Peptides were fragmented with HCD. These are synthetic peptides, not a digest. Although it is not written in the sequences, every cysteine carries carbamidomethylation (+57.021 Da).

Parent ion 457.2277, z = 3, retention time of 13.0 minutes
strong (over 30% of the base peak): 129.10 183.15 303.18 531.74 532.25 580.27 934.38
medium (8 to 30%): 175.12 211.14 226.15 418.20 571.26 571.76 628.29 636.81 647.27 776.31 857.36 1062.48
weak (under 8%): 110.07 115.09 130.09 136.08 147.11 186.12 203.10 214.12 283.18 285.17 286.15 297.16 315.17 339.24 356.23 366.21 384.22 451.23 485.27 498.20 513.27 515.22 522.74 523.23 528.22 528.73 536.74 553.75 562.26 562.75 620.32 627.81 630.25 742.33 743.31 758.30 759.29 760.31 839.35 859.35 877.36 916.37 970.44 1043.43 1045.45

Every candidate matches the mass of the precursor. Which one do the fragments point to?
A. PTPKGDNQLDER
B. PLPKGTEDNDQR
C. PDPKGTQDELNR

Selected: B, PLPKGTEDNDQR. The matched b and y ions number 2 for A, 13 for B and 2 for C.

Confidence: 99%
Interpreted peaks: y1+ = 175.12; a2+ = 183.15; internal-KG = 186.12; b2+ = 211.14; internal-PK = 226.15; internal-PKG = 283.18; y2-H2O+ = 285.17; y2-NH3+ = 286.15; y2+ = 303.18; internal-LPK = 339.24; internal-PKGT = 384.22; y3+ = 418.20; y4-NH3+ = 515.22; y9-H2O++ = 522.74; y9-NH3++ = 523.23; y9++ = 531.74; y4+ = 532.25; y10-H2O++ = 571.26; y10-NH3++ = 571.76; y10++ = 580.27; y11-H2O++ = 627.81; y11-NH3++ = 628.29; y5-NH3+ = 630.25; y11++ = 636.81; y5+ = 647.27; y6-H2O+ = 758.30; y6-NH3+ = 759.29; y6+ = 776.31; y7-H2O+ = 859.35; y7+ = 877.36; y8-H2O+ = 916.37; y8+ = 934.38; y9-NH3+ = 1045.45; y9+ = 1062.48